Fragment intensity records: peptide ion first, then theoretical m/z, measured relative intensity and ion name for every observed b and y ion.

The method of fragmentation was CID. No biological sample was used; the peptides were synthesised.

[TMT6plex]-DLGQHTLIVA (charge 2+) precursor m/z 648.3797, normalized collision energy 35
  994.55 | 10 <b7>
  881.47 | 10 <b6>
  780.42 | 30 <b5>
  603.86 | 549 <b9^2>
  554.32 | 999 <b8^2>
  497.78 | 470 <b7^2>
  476.28 | 60 <y9^2>
  441.24 | 160 <b6^2>
  419.74 | 30 <y8^2>
  391.23 | 20 <y7^2>
  345.20 | 10 <b1>

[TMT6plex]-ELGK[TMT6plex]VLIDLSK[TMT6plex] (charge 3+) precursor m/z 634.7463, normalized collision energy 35
  1326.84 | 10 <b8>
  1098.73 | 10 <b6>
  1016.66 | 20 <y7>
  917.59 | 70 <y6>
  886.58 | 20 <b4>
  804.50 | 140 <y5>
  772.51 | 200 <y10^2>
  763.98 | 80 <b10^2>
  720.47 | 120 <b9^2>
  715.97 | 120 <y9^2>
  691.42 | 190 <y4>
  687.46 | 20 <y8^2>
  663.92 | 999 <b8^2>
  606.41 | 180 <b7^2>
  576.39 | 430 <y3>
  549.87 | 450 <b6^2>
  529.32 | 10 <b3>
  493.33 | 190 <b5^2>
  472.30 | 60 <b2>
  463.31 | 110 <y2>
  443.79 | 140 <b4^2>
  376.28 | 70 <y1>
  359.21 | 60 <b1>

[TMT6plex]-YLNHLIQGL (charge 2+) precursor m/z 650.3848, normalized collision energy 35
  983.59 | 509 <b6>
  870.50 | 310 <b5>
  757.42 | 210 <b4>
  680.41 | 20 <y6>
  620.36 | 100 <b3>
  584.84 | 350 <b8^2>
  556.33 | 999 <b7^2>
  543.35 | 30 <y5>
  506.32 | 20 <b2>
  492.30 | 430 <b6^2>
  435.76 | 559 <b5^2>
  430.27 | 50 <y4>
  379.21 | 360 <b4^2>
  317.18 | 90 <y3>

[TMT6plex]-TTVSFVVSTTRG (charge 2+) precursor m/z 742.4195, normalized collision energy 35
  1252.70 | 20 <b10>
  1153.62 | 639 <y11>
  1151.65 | 100 <b9>
  1052.57 | 330 <y10>
  1050.60 | 200 <b8>
  963.57 | 729 <b7>
  953.51 | 979 <y9>
  866.47 | 390 <y8>
  864.50 | 939 <b6>
  765.43 | 619 <b5>
  719.40 | 569 <y7>
  704.90 | 999 <b11^2>
  620.34 | 350 <y6>
  618.37 | 559 <b4>
  577.31 | 50 <y11^2>
  531.33 | 370 <b3>
  526.79 | 30 <y10^2>
  521.27 | 200 <y5>
  477.26 | 50 <y9^2>
  434.24 | 110 <y4>
  432.27 | 360 <b2>
  360.21 | 10 <y7^2>
  333.19 | 40 <y3>
  331.22 | 180 <b1>
  310.67 | 50 <y6^2>

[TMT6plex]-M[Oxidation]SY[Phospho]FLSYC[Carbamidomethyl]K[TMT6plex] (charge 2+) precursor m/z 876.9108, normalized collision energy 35
  1377.55 | 460 <b8>
  1376.62 | 559 <y8>
  1289.58 | 130 <y7>
  1217.52 | 110 <b7>
  1054.45 | 60 <b6>
  1046.55 | 330 <y6>
  967.42 | 290 <b5>
  899.49 | 280 <y5>
  854.34 | 430 <b4>
  786.40 | 999 <y4>
  707.27 | 50 <b3>
  699.37 | 490 <y3>
  645.30 | 40 <y7^2>
  536.31 | 549 <y2>
  523.78 | 30 <y6^2>
  464.24 | 40 <b2>
  450.25 | 10 <y5^2>
  393.70 | 10 <y4^2>
  377.21 | 470 <b1>
  376.28 | 899 <y1>

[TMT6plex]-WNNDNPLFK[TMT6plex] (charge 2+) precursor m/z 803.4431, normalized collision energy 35
  1230.61 | 140 <b8>
  1190.64 | 160 <y8>
  1083.54 | 140 <b7>
  1076.59 | 60 <y7>
  970.46 | 30 <b6>
  962.55 | 60 <y6>
  873.41 | 300 <b5>
  847.52 | 819 <y5>
  759.36 | 999 <b4>
  733.48 | 380 <y4>
  644.34 | 50 <b3>
  636.43 | 50 <y3>
  530.29 | 70 <b2>
  523.34 | 210 <y2>
  416.25 | 80 <b1>
  376.28 | 200 <y1>

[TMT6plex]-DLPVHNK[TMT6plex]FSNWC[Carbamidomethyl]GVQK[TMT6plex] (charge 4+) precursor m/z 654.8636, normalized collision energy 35
  1354.68 | 10 <y9>
  1207.61 | 20 <y8>
  1120.58 | 10 <y7>
  1057.06 | 90 <b14^2>
  1007.52 | 110 <b13^2>
  1006.53 | 40 <y6>
  982.02 | 10 <y12^2>
  979.01 | 90 <b12^2>
  913.49 | 180 <y11^2>
  905.50 | 20 <b6>
  899.00 | 190 <b11^2>
  856.47 | 70 <y10^2>
  820.45 | 230 <y5>
  805.96 | 240 <b10^2>
  791.46 | 30 <b5>
  758.09 | 100 <y15^3>
  748.93 | 200 <b9^2>
  747.73 | 310 <b15^3>
  720.39 | 10 <y14^3>
  705.42 | 509 <b8^2>
  705.04 | 999 <b14^3>
  672.02 | 749 <b13^3>
  660.42 | 260 <y4>
  631.88 | 170 <b7^2>
  609.33 | 10 <y11^3>
  604.31 | 50 <y8^2>
  603.40 | 120 <y3>
  599.67 | 549 <b11^3>
  560.79 | 10 <y7^2>
  555.33 | 70 <b3>
  537.64 | 260 <b10^3>
  504.33 | 749 <y2>
  503.77 | 80 <y6^2>
  499.63 | 50 <b9^3>
  470.62 | 110 <b8^3>
  458.28 | 70 <b2>
  453.26 | 50 <b6^2>
  421.59 | 140 <b7^3>
  410.73 | 60 <y5^2>
  396.23 | 90 <b5^2>
  376.28 | 270 <y1>
  345.20 | 80 <b1>
  330.72 | 10 <y4^2>
  302.21 | 20 <y3^2>
  252.67 | 40 <y2^2>

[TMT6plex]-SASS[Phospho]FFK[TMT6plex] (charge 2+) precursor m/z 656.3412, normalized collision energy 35
  936.41 | 290 <b6>
  837.41 | 40 <y4>
  789.34 | 70 <b5>
  670.41 | 529 <y3>
  642.27 | 50 <b4>
  523.34 | 789 <y2>
  498.24 | 10 <y6^2>
  475.27 | 230 <b3>
  462.73 | 30 <y5^2>
  388.24 | 70 <b2>
  376.28 | 999 <y1>
  317.20 | 60 <b1>

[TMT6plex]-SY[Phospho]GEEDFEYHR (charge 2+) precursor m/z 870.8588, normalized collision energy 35
  1566.60 | 140 <b10>
  1429.54 | 110 <b9>
  1424.52 | 30 <y10>
  1266.48 | 230 <b8>
  1181.49 | 60 <y9>
  1137.43 | 70 <b7>
  1124.46 | 20 <y8>
  995.42 | 110 <y7>
  990.37 | 879 <b6>
  875.34 | 30 <b5>
  783.80 | 60 <b10^2>
  751.35 | 999 <y5>
  746.30 | 140 <b4>
  617.25 | 50 <b3>
  604.28 | 80 <y4>
  560.23 | 50 <b2>
  475.24 | 230 <y3>
  376.18 | 40 <y5^2>
  317.20 | 30 <b1>
  312.18 | 30 <y2>

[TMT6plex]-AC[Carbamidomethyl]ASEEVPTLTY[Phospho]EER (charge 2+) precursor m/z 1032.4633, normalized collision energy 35
  1889.81 | 50 <b14>
  1763.72 | 20 <y14>
  1760.77 | 30 <b13>
  1603.69 | 40 <y13>
  1532.65 | 50 <y12>
  1445.62 | 30 <y11>
  1388.69 | 20 <b11>
  1316.58 | 40 <y10>
  1287.65 | 70 <b10>
  1187.53 | 190 <y9>
  1174.56 | 80 <b9>
  1088.47 | 769 <y8>
  1073.51 | 40 <b8>
  991.41 | 240 <y7>
  976.46 | 999 <b7>
  890.37 | 60 <y6>
  882.36 | 40 <y14^2>
  877.39 | 609 <b6>
  802.35 | 30 <y13^2>
  777.28 | 130 <y5>
  766.83 | 20 <y12^2>
  748.35 | 190 <b5>
  723.31 | 20 <y11^2>
  676.23 | 50 <y4>
  658.79 | 30 <y10^2>
  619.31 | 100 <b4>
  594.27 | 20 <y9^2>
  544.74 | 20 <y8^2>
  532.28 | 70 <b3>
  461.24 | 70 <b2>
  433.20 | 60 <y3>
  304.16 | 30 <y2>
  301.21 | 20 <b1>

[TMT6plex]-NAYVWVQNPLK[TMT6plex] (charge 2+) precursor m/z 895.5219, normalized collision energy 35
  1446.83 | 120 <y10>
  1414.77 | 120 <b10>
  1375.79 | 190 <y9>
  1301.68 | 20 <b9>
  1212.73 | 390 <y8>
  1204.63 | 500 <b8>
  1113.66 | 999 <y7>
  1090.59 | 400 <b7>
  962.53 | 579 <b6>
  927.58 | 509 <y6>
  863.46 | 669 <b5>
  828.51 | 490 <y5>
  700.46 | 500 <y4>
  677.38 | 989 <b4>
  586.41 | 899 <y3>
  578.31 | 869 <b3>
  489.36 | 50 <y2>
  415.25 | 380 <b2>
  414.76 | 30 <y5^2>
  376.28 | 410 <y1>
  344.21 | 210 <b1>

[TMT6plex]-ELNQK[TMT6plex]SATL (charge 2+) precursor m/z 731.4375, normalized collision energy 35
  1103.66 | 210 <y8>
  1071.66 | 20 <b5>
  990.58 | 200 <y7>
  876.54 | 70 <y6>
  748.48 | 100 <y5>
  714.40 | 140 <b4>
  665.89 | 949 <b8^2>
  615.37 | 999 <b7^2>
  586.34 | 110 <b3>
  579.85 | 470 <b6^2>
  536.33 | 240 <b5^2>
  472.30 | 120 <b2>
  359.21 | 220 <b1>